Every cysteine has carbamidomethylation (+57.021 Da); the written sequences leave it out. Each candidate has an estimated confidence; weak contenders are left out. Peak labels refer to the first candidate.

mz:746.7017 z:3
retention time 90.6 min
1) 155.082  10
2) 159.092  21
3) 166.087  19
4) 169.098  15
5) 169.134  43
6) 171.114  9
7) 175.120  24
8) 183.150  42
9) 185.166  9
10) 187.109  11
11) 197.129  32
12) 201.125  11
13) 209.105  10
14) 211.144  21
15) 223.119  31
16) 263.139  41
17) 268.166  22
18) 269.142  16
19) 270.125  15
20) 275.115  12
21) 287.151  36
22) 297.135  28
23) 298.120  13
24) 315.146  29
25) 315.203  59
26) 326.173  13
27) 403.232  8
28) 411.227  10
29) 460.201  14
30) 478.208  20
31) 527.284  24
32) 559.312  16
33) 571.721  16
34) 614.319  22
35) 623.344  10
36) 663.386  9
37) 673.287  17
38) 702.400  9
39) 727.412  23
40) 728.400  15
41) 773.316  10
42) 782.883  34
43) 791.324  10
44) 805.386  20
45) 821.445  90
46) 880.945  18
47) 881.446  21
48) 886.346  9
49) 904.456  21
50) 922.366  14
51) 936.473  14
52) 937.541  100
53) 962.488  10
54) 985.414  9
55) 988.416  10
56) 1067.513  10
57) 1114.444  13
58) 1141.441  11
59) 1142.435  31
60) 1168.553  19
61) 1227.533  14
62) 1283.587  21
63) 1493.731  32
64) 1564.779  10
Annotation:
* 159.092 = immonium W
* 166.087 = y1
* 263.139 = y2
* 268.166 = internal PVA
* 287.151 = a2
* 297.135 = b2-H2O
* 298.120 = b2-NH3
* 315.146 = b2
* 326.173 = internal PLD
* 411.227 = y7(2+)
* 460.201 = b3-H2O
* 478.208 = b3
* 559.312 = internal PARPH
* 673.287 = internal PLDTMD
* 782.883 = y14(2+)
* 821.445 = y7
* 880.945 = y16(2+)
* 881.446 = y16(2+) M+1
* 936.473 = y8
* 962.488 = y17(2+)
* 1067.513 = y9
* 1168.553 = y10
* 1283.587 = y11
* 1493.731 = y13
* 1564.779 = y14
Top candidate: QWYPVAPLDTMDPARPHPF (confidence 0.99)
Modified residues: none
Chemical formula: C105H148N26O27S
Share of listed intensity explained: 43%
Bond coverage: 11 of 18
Source protein: Rieske domain-containing protein (CHLRE_06g305650v5, A0A2K3DR97)
Residues: 227-245
Observed mass: 2237.083 Da
Termini: one end was not made by the enzyme
Stretches of unproven order: Q1-W2, P4-V5, P7-L8, P13-H17

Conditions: The sample derives from Chlamydomonas reinhardtii. The study examines how the LHC-like protein LHL4, induced by UV-B and blue light photoreceptor signalling in Chlamydomonas reinhardtii, protects photosystem II under light stress. Crosslinking mass spectrometry was applied to LHL4-containing blue native gel bands from thylakoids to map its interaction with monomeric photosystem II core complexes. For digestion, trypsin was used. Spectra from Orbitrap Exploris 480.